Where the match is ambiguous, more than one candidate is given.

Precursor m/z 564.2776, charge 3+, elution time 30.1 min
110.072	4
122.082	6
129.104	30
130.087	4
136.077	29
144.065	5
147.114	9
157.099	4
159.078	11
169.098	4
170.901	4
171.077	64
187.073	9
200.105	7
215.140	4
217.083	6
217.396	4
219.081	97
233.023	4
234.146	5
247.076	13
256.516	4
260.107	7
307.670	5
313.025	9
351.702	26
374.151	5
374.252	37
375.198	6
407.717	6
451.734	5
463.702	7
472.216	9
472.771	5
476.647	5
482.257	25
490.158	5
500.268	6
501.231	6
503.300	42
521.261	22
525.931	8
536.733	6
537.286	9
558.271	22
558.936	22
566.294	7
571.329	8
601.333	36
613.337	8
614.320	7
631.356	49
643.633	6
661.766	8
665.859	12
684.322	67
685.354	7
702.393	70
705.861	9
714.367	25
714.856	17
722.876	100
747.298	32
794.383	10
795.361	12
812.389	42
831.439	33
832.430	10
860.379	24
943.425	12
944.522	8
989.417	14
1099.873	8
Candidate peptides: {"DMNEKELEAQEARK": "99%"}
Elemental formula: C68H115N21O27S | Theoretical neutral mass: 1689.7992 Da | Precursor error: +7.0 ppm | Cleavages seen: 12 of 13 | Species: Homo sapiens | Measured neutral mass: 1689.811 Da
Peaks accounted for: 129.10 [y1-H2O] | 130.09 [y1-NH3] | 147.11 [y1] | 200.11 [internal-AQ] | 219.08 [a2] | 247.08 [b2] | 307.67 [y5-NH3^2] | 351.70 [y6^2] | 374.15 [b6^2] | 374.25 [y3] | 472.77 [y8^2] | 482.26 [y12^3] | 490.16 [b4] | 501.23 [internal-NEKE] | 503.30 [y4] | 525.93 [y13^3] | 537.29 [y9^2] | 558.27 [parent-H2O^3] | 601.33 [y10^2] | 613.34 [y5-H2O] | 614.32 [y5-NH3] | 631.36 [y5] | 665.86 [y11^2] | 702.39 [y6] | 714.37 [y12-NH3^2] | 722.88 [y12^2] | 747.30 [b6] | 831.44 [y7] | 860.38 [b7] | 944.52 [y8] | 989.42 [b8]

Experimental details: Source species: Homo sapiens. enzyme=trypsin. Ion dissociation was performed by HCD.